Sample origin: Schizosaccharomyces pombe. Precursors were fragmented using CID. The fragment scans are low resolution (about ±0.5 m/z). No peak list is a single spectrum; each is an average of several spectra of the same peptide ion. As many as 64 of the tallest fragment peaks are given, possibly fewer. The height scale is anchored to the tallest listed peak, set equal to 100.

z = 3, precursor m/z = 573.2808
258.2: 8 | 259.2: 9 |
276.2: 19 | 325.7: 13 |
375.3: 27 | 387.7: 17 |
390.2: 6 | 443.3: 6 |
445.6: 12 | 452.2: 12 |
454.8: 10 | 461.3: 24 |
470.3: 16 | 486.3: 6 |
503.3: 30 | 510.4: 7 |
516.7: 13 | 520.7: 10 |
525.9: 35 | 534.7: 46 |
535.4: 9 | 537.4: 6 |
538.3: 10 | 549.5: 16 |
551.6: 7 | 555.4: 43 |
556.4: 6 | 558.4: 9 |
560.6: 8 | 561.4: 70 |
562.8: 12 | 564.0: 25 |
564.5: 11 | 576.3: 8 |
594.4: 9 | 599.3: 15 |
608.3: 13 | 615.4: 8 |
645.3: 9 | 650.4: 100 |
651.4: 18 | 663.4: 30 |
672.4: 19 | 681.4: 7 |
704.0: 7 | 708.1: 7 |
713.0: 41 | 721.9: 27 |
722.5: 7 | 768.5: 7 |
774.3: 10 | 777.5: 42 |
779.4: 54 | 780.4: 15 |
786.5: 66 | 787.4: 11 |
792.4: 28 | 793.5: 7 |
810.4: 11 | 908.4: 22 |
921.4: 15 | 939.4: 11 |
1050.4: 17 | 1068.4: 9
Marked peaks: y2-H2O (258.2), y2-NH3 (259.2), y2 (276.2), y5(2+) (325.7), y3 (375.3), y6(2+) (390.2), y7(2+) (454.8), b8-H2O(2+) (461.3), b8(2+) (470.3), y4-NH3 (486.3), y4 (503.3), y8-H2O(2+) (510.4), b9-H2O(2+) (525.9), b9(2+) (534.7), y9(2+) (562.8), b5-H2O (576.3), b5 (594.4), b10-H2O(2+) (599.3), b10(2+) (608.3), y5 (650.4), y5 isotope (651.4), b6-H2O or b11-H2O(2+) (663.4), b11(2+) (672.4), b6 (681.4), b12-H2O(2+) (713.0), b12(2+) (721.9), b13-H2O(2+) (777.5), y6 (779.4), y6 isotope (780.4), b13(2+) (786.5), b7-H2O (792.4), b7-H2O isotope (793.5), b7 (810.4), y7 (908.4), b8 (939.4)
Sequence: EIHTLSEEEFQVEK (near certain)
Modified residues: none
Calculated mass: 1716.8206 Da
Backbone bonds with an ion: 9 of 13
Species: Schizosaccharomyces pombe